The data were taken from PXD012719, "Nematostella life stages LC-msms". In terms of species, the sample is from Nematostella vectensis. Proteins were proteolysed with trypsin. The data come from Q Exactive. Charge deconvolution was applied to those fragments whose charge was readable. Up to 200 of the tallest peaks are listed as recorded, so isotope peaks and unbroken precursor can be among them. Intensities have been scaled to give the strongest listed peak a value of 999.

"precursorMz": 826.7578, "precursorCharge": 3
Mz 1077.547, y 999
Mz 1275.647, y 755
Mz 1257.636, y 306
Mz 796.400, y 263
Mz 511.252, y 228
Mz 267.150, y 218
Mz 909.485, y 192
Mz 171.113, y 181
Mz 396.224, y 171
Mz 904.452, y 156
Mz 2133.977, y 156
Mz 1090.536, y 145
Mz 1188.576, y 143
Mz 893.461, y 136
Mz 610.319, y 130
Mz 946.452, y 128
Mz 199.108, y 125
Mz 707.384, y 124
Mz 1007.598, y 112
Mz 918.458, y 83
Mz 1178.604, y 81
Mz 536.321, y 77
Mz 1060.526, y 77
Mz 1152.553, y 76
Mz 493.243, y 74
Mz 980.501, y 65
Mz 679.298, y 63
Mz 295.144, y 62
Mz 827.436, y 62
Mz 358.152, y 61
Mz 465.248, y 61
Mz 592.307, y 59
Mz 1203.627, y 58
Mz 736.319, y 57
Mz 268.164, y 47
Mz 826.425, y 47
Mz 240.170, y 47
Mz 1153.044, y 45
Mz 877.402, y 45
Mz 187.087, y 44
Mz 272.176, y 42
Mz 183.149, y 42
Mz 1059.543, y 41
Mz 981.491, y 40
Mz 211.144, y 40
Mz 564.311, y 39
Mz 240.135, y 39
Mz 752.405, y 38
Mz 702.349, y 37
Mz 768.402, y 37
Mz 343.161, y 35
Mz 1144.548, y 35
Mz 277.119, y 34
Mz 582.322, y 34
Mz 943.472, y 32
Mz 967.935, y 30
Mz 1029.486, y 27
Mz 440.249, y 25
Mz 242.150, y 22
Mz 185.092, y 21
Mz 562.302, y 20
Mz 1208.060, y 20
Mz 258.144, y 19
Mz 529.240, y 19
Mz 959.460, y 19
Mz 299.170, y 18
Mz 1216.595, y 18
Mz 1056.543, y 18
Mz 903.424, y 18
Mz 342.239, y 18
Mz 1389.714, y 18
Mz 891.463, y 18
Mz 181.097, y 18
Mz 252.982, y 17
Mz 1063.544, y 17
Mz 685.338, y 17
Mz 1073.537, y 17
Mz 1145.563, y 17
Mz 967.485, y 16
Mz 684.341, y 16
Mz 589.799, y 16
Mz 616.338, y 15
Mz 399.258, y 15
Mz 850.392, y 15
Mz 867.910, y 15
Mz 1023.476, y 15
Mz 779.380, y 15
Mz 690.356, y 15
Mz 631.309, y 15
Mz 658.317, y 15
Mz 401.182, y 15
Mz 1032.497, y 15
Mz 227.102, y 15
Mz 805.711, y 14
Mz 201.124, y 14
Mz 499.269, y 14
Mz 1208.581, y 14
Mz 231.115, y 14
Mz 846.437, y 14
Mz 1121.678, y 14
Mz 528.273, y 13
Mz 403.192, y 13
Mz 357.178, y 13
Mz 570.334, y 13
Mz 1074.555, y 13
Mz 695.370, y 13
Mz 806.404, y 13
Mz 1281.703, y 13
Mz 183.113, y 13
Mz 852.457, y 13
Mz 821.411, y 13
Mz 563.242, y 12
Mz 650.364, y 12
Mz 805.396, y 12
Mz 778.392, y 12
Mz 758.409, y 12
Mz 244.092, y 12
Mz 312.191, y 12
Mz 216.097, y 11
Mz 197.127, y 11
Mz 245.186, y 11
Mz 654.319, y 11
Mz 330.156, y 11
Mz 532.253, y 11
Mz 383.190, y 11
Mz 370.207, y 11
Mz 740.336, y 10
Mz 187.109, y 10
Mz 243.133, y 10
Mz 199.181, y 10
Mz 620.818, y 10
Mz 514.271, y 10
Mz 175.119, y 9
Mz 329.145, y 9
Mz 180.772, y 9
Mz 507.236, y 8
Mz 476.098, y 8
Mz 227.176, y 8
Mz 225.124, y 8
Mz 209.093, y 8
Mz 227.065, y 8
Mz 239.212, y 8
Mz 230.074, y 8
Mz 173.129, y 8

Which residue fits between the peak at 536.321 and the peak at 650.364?
gap=114.043; residue=asparagine (N); residue mass=114.043

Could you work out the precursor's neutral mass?
Neutral mass: 2477.252 Da; formula: (m/z − 1.00728) × 3.

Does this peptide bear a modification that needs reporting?
No modifications to list.

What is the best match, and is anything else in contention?
1) FFPGIQDVWLPTPSWGNHGPIL (0.99)

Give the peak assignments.
int(GI): 171.113
int(PT-18): 181.097
int(LP-28): 183.149
int(PS): 185.092
int(PT): 199.108
int(LP): 211.144
int(QD-28): 216.097
y2-18: 227.176
int(IQ): 242.150
int(QD): 244.092
y2: 245.186
a2: 267.150
int(PGI): 268.164
b2: 295.144
int(GIQ): 299.170
int(LPT): 312.191
y3: 342.239
int(QDV): 343.161
int(IQD): 357.178
int(WGN): 358.152
int(PTPS): 383.190
int(PGIQ): 396.224
y4: 399.258
int(DVW): 401.182
int(PGIQD): 511.252
int(QDVW): 529.240
y5: 536.321
b5: 562.302
y11(2+): 589.799
int(PGIQDV): 610.319
y6: 650.364
int(PSWGNH): 679.298
b6: 690.356
y7: 707.384
b7: 805.396
y8: 893.461
b8: 904.452
y9: 980.501
y10-18: 1059.543
y10-17: 1060.526
y10: 1077.547
b9: 1090.536
y11: 1178.604
b10: 1203.627
y12-18: 1257.636
y12: 1275.647

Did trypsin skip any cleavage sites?
Missed cleavages: none.

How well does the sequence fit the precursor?
The error is -0.7 ppm, given a calculated m/z of 826.7583.